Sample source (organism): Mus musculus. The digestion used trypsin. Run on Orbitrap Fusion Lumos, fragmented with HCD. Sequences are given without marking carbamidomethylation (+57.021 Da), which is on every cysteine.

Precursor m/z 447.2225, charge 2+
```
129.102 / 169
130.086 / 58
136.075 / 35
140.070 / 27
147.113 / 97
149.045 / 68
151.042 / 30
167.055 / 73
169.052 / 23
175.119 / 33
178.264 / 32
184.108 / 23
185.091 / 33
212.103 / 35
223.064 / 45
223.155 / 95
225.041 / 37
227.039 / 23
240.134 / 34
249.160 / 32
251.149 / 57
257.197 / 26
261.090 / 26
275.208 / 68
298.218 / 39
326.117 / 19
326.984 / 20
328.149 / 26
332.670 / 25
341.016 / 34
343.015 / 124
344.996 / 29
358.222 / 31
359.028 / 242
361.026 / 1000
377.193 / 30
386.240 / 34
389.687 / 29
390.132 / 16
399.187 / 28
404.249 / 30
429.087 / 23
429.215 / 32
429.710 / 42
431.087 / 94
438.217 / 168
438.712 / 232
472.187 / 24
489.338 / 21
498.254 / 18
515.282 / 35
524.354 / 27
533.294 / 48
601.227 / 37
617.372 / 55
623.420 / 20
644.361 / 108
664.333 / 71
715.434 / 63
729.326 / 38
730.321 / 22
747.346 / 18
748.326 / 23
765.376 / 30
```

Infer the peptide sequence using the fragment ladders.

In neutral form, the 2+ precursor at m/z 447.2225 has a mass of 892.430 Da.

y ladder from the C-terminus, baseline water + proton = 19.018:
y1 147.113: +128.095 = K
y2 275.208: +128.095 = K
y3 404.249: +129.041 = E
y4 533.294: +129.045 = E
y5 664.333: +131.039 = M
y6 765.376: +101.043 = T
MH+ exceeds the last y ion by 128.06, corresponding to Q

The match is QTMEEKK (calculated mass 892.432 Da).

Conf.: firm, 99%
Marked peaks: 129.10 y1-H2O, 130.09 y1-NH3, 147.11 y1, 212.10 b2-H2O, 257.20 y2-H2O, 275.21 y2, 332.67 y5²⁺, 386.24 y3-H2O, 390.13 int MEE, 404.25 y3, 438.22 p-H2O²⁺, 438.71 p-NH3²⁺, 472.19 b4-H2O, 515.28 y4-H2O, 533.29 y4, 601.23 b5-H2O, 664.33 y5, 729.33 b6-H2O, 765.38 y6